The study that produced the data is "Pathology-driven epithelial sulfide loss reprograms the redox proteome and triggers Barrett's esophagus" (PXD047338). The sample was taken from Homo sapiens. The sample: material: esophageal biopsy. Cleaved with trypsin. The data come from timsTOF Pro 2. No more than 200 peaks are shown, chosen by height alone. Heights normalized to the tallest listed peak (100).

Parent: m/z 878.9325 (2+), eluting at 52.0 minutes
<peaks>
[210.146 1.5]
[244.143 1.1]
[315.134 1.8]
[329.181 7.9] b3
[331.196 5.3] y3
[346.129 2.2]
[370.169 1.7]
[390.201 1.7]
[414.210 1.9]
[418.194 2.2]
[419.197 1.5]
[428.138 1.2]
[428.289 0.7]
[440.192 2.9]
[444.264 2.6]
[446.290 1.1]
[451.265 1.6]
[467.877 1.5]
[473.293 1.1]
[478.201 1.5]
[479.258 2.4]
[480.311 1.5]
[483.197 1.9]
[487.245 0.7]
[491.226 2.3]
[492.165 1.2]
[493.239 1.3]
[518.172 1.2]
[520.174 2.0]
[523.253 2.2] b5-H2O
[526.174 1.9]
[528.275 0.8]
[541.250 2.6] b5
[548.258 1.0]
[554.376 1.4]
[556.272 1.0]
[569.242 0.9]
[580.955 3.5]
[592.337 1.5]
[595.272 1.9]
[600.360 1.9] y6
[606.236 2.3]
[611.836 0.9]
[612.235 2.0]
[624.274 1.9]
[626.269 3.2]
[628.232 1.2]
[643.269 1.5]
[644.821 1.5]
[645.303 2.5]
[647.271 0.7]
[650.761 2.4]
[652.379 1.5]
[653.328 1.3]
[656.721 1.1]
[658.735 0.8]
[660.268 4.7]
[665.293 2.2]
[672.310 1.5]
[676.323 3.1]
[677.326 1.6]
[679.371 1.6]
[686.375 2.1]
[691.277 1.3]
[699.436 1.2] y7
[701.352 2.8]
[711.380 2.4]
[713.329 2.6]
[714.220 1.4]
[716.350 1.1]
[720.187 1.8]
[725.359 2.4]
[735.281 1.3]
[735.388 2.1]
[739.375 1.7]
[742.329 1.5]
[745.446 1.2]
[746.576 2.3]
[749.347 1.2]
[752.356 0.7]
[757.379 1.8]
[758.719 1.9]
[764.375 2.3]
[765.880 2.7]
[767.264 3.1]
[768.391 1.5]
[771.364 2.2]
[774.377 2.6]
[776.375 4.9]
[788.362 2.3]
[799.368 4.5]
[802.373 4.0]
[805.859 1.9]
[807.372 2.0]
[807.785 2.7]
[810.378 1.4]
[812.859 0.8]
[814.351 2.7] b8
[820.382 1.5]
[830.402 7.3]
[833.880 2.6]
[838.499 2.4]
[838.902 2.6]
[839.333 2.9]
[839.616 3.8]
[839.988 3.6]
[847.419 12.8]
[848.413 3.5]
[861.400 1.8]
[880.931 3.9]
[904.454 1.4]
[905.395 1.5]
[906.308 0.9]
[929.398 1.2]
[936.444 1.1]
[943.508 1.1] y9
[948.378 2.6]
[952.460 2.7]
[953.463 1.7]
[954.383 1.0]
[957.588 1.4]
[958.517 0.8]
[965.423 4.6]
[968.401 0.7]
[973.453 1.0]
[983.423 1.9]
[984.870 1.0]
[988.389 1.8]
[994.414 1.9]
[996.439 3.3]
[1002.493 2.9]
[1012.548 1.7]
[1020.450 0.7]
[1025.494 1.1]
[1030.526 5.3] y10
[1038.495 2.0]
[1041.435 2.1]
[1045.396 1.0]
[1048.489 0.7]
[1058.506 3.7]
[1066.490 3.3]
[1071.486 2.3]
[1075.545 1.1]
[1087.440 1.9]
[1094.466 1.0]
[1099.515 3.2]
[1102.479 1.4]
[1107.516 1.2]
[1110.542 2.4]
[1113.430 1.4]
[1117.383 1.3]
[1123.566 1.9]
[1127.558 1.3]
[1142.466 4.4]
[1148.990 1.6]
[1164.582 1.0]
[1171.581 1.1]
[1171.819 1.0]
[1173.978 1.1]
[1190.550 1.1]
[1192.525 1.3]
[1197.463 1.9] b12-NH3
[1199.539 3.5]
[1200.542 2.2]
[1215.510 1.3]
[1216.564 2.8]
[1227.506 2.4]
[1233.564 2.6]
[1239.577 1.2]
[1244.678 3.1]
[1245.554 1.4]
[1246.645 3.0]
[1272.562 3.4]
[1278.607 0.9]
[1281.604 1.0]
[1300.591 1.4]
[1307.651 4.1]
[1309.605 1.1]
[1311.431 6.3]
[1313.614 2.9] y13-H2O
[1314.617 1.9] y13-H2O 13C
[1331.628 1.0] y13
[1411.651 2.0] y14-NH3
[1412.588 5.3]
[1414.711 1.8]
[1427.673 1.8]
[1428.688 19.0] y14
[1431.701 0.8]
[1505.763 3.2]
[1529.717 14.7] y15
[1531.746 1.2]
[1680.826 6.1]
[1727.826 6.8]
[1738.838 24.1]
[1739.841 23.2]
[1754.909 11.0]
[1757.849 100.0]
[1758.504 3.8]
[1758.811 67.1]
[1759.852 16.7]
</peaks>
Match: QVTPDGESDEVGVIPSK
Certainty: probable, 90%
Chemical formula: C74H121N19O30 | Monoisotopic mass: 1755.8527 Da | Error: -1.3 ppm | Matched intensity: 11% | Bond coverage: 9 of 16 | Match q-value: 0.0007 | Protein match: Disks large homolog 1 (DLG1, Q12959) | Residues: 628-644 | Protein's organism: Homo sapiens